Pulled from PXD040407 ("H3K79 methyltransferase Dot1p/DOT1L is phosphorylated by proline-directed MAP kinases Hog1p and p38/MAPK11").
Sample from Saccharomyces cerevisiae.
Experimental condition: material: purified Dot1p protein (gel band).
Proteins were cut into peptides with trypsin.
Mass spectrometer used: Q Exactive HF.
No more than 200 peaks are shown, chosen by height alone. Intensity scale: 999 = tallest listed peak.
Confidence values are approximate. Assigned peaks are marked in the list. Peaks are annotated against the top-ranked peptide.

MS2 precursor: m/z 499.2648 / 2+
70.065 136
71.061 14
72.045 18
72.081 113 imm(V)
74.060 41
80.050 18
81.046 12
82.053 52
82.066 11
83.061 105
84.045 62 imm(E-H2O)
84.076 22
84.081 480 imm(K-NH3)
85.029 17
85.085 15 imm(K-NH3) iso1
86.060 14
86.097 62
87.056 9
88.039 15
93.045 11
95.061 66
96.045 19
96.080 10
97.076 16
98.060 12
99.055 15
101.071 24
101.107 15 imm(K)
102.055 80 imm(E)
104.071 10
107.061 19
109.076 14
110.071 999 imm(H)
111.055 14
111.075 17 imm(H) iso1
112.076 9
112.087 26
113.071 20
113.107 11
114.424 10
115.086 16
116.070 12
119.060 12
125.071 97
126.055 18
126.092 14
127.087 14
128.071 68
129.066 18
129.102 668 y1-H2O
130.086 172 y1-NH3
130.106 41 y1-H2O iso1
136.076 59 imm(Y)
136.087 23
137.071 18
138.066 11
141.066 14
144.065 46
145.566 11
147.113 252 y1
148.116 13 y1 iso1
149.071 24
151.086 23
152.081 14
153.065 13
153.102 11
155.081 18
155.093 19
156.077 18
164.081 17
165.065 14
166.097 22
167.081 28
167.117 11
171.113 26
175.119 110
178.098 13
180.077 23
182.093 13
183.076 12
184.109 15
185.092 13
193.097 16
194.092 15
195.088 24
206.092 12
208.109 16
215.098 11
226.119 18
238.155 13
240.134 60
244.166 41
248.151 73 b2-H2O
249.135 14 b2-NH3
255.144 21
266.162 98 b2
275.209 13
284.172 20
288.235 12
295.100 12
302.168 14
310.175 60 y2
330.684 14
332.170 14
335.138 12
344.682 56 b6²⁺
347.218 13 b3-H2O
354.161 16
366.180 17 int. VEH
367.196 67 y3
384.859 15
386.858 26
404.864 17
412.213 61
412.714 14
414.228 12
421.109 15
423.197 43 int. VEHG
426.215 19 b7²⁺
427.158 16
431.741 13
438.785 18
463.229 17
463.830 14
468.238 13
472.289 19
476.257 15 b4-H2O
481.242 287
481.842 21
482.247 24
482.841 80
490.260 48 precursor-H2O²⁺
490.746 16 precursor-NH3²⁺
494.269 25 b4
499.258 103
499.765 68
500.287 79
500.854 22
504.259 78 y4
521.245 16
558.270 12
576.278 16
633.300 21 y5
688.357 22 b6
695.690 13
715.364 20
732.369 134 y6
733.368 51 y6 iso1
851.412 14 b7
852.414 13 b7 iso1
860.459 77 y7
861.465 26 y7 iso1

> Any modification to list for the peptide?
Nope.

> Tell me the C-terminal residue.
That is lysine (K).

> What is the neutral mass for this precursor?
That works out to 996.515 Da: (m/z − 1.00728) × 2.

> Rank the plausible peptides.
  HKVEHGYK | 0.99

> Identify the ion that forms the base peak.
For m/z 110.071, the assignment is imm(H): the immonium ion of histidine.

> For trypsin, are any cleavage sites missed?
Cleavage was missed after K2, for a total of 1.